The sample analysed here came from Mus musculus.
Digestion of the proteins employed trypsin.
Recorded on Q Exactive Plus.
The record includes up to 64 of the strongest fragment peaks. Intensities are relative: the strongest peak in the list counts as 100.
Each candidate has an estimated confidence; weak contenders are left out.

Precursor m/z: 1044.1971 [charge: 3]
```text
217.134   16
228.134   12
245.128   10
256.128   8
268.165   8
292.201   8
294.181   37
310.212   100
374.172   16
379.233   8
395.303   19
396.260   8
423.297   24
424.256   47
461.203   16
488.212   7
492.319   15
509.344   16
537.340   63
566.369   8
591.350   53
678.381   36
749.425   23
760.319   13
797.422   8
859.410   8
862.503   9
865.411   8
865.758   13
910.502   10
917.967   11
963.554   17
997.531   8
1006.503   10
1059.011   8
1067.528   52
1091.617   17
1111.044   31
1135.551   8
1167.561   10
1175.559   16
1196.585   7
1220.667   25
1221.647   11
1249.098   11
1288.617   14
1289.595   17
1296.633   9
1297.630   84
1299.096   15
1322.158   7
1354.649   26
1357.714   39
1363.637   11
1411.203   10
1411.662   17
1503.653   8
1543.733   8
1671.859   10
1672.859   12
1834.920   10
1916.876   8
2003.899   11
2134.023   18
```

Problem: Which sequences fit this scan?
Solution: IPVLNPFESPSDYSNLHEQTLASPSIFK (99%)

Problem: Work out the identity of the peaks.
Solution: int PF-CO (217.134), int LN (228.134), int PF (245.128), int ASP (256.128), b3-H2O (292.201), y2 (294.181), b3 (310.212), int PFE (374.172), a4 (395.303), b4 (423.297), int PVLN (424.256), int PFES (461.203), int NPFE (488.212), a5 (509.344), b5 (537.340), y5 (591.350), y6 (678.381), y7 (749.425), y8 (862.503), b8 (910.502), y16++ (917.967), y9 (963.554), b9 (997.531), y27+++ (1006.503), y19-NH3++ (1059.011), y19++ (1067.528), y10 (1091.617), y20++ (1111.044), y21++ (1175.559), y11 (1220.667), y22++ (1249.098), y23-H2O++ (1288.617), b12 (1296.633), y23++ (1297.630), y24++ (1354.649), y12 (1357.714), y25++ (1411.203), y15 (1671.859), y15 isotope (1672.859), y16 (1834.920), y19 (2134.023)